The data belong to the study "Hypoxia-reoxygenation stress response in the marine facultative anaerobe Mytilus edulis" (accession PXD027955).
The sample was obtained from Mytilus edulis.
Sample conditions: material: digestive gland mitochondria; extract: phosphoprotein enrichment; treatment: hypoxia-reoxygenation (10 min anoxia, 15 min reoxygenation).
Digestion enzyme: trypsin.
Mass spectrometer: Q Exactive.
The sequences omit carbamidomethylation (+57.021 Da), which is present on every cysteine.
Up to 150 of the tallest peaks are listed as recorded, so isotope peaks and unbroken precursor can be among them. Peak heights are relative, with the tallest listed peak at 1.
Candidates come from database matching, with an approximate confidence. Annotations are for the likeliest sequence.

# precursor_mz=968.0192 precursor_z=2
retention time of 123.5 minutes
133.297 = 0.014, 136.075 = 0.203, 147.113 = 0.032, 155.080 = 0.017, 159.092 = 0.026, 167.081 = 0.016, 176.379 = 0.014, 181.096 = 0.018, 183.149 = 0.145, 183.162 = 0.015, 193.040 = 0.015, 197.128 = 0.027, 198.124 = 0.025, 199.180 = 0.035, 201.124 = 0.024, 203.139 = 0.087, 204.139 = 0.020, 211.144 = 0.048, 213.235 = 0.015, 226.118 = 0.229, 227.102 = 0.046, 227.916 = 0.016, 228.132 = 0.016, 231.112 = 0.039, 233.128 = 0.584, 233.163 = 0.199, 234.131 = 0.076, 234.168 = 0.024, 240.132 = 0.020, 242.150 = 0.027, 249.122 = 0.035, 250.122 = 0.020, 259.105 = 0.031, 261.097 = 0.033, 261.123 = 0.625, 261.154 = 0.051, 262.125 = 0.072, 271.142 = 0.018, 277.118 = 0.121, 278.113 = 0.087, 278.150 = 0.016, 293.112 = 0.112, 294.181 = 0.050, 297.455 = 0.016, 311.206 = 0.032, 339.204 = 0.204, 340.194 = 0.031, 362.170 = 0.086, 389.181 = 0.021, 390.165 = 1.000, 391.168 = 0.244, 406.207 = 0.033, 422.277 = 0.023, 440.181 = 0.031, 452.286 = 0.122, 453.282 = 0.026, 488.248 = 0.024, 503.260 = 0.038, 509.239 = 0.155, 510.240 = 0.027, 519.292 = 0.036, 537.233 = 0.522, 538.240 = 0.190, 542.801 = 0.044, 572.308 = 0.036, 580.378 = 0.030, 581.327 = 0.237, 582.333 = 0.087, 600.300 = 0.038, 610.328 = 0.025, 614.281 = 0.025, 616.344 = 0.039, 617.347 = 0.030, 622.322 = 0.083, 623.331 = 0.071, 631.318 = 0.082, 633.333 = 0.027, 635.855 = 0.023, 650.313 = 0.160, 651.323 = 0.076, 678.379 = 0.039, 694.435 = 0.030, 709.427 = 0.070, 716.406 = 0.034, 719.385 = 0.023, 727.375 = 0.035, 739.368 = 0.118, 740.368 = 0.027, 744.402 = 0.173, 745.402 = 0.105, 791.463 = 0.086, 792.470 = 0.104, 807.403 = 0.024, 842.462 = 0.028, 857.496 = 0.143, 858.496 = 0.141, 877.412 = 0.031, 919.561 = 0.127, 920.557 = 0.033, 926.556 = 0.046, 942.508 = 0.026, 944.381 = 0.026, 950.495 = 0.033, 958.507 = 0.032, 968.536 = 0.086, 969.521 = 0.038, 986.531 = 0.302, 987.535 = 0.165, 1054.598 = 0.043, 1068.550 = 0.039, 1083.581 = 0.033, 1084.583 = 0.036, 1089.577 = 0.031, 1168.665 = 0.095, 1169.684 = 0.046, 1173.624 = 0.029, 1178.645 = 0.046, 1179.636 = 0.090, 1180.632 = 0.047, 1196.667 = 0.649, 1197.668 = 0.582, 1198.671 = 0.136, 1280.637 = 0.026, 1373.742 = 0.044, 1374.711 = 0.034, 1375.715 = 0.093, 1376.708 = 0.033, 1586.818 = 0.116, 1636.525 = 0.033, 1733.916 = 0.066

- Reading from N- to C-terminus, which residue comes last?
  A, alanine.

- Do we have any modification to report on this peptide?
  Negative.

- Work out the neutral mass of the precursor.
  It is 1934.024 Da, since (m/z − 1.00728) × 2 gives that value.

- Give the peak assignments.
  136.075 Imm-Y, 203.139 y2, 278.113 b2, 339.204 internal-PQI, 389.181 b3-17, 390.165 internal-PYE, 391.168 internal-PYE+i, 406.207 b3, 440.181 internal-YEF, 452.286 internal-PQIL, 503.260 b4, 537.233 internal-PYEF, 538.240 internal-PYEF+i, 581.327 internal-PQILE, 582.333 internal-PQILE+i, 600.300 internal-PIPYE, 631.318 b5, 650.313 internal-PYEFI, 678.379 internal-PQILEP, 716.406 a6, 727.375 b6-17, 739.368 y6, 740.368 y6+i, 744.402 b6, 745.402 b6+i, 857.496 b7, 858.496 b7+i, 986.531 b8, 987.535 b8+i, 1083.581 b9, 1084.583 b9+i, 1168.665 a10, 1173.624 y10-18, 1178.645 b10-18, 1179.636 b10-17, 1180.632 b10-17+i, 1196.667 b10, 1197.668 b10+i, 1198.671 b10+2i

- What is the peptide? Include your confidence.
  {"YNKPQILEPIPYEFIA": 0.99}

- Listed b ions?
  b2, b3, b4, b5, b6, b7, b8, b9 and b10.

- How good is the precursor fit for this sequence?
  Referenced to the computed m/z of 968.0168, the error is +2.5 ppm.

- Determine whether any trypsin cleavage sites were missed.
  No.